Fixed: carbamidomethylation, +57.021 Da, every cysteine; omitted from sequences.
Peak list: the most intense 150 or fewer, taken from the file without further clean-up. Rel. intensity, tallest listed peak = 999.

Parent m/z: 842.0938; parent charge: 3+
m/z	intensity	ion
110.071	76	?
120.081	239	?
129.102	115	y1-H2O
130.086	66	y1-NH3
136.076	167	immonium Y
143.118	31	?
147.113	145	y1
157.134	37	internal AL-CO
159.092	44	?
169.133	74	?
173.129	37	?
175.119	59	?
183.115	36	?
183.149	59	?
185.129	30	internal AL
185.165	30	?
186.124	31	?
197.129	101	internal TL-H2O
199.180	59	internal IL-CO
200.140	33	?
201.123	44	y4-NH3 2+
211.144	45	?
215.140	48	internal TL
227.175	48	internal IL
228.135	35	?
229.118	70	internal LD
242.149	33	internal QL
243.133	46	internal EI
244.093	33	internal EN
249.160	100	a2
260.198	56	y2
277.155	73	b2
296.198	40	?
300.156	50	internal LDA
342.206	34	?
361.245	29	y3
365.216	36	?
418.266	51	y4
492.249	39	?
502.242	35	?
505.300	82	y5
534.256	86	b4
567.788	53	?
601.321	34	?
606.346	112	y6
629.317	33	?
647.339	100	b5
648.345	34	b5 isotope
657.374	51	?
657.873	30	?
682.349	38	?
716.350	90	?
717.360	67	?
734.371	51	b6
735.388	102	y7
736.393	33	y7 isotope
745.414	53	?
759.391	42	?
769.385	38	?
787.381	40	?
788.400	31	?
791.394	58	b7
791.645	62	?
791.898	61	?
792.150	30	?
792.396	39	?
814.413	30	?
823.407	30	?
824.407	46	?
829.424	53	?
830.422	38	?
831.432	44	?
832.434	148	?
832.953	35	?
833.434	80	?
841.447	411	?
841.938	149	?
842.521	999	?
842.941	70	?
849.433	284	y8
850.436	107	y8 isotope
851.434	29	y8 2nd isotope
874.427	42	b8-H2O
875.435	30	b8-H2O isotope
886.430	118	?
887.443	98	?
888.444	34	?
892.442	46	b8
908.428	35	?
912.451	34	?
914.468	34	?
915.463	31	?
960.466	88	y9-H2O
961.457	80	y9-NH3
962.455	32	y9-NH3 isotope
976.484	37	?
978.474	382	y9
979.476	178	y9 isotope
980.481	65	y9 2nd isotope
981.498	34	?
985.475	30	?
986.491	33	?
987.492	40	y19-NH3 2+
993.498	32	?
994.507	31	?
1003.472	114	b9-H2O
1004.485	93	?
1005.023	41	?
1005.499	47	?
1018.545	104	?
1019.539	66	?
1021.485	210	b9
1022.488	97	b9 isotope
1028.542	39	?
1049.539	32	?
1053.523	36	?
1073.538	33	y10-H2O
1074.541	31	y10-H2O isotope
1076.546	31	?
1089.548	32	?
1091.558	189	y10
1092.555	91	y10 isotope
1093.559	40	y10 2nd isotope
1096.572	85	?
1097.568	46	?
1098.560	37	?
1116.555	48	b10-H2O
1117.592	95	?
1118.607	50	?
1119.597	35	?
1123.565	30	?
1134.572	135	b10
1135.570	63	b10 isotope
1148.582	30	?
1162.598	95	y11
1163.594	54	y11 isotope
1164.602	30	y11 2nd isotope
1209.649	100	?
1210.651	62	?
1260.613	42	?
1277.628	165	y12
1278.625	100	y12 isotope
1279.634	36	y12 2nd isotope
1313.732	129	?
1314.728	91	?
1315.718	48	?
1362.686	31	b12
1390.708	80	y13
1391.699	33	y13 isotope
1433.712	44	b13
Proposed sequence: IYEQLSGTEILDALENETSGTLK
Reliability: near certain, 99%
Runners-up: none found
Modifications: none
Precursor error: +0.1 ppm
Explained intensity: 47%
Bonds covered: 20 of 22
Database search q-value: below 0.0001
Precursor neutral mass: 2523.260 Da

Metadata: Organism of origin: Scophthalmus maximus. Sample conditions: material: liver lipid droplets; time: 48 hours post-injection; treatment: PBS injection (control). The peptides result from digestion with trypsin. Precursors were fragmented using HCD; instrument: Q Exactive HF.